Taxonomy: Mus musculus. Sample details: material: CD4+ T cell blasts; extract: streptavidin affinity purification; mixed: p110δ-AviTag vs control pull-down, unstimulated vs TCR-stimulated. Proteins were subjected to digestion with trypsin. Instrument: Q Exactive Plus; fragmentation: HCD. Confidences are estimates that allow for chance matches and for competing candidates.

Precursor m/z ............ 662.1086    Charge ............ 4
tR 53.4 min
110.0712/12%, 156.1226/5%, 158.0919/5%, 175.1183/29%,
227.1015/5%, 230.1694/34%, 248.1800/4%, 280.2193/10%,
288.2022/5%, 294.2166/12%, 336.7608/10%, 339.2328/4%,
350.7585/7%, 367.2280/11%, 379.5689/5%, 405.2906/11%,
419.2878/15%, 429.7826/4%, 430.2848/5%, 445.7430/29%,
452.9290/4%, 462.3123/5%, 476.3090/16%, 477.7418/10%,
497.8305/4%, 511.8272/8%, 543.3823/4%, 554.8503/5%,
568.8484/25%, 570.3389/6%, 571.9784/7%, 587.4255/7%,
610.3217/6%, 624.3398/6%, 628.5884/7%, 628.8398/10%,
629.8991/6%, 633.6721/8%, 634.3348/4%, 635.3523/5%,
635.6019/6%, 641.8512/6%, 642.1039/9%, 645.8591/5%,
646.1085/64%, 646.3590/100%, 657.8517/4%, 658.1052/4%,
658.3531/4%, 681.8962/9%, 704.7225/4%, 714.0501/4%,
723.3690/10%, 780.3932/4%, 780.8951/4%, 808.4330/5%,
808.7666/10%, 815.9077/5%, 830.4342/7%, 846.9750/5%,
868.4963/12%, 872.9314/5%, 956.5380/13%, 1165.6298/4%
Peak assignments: [(175.1183, "y1 +R"), (288.2022, "y2 +L"), (634.3348, "y5 +QAM(ox)"), (587.4255, "b1 +(tmt)-K(tmt)"), (294.2166, "b1^2+"), (350.7585, "b2^2+ +I"), (419.2878, "b3^2+ +H"), (476.3090, "b4^2+ +N"), (511.8272, "b5^2+ +A"), (568.8484, "b6^2+ +N"), (379.5689, "b6^3+"), (681.8962, "b8^2+ +PE"), (571.9784, "b11^3+ +LTD(na)"), (633.6721, "b13^3+ +GQ"), (714.0501, "b15^3+ +IQ"), (158.0919, "y1-17"), (868.4963, "y8-64"), (646.1085, "parent-64^4+"), (657.8517, "parent-17^4+"), (110.0712, "H immonium"), (230.1694, "whole tag"), (646.3590, "parent-64^4+ isotope"), (658.1052, "parent-17^4+ isotope"), (658.3531, "parent-17^4+ 2nd isotope")]
Sequence: (tmt)-K(tmt)IHNANPELTDGQIQAM(ox)LR with a sodium ion in place of a proton (+21.982 Da); the site is not settled (confidence 90%)
Source protein: Acetyl-CoA carboxylase 1 (Acaca, Q5SWU9)
Location: 2230-2248
Protein's organism: Mus musculus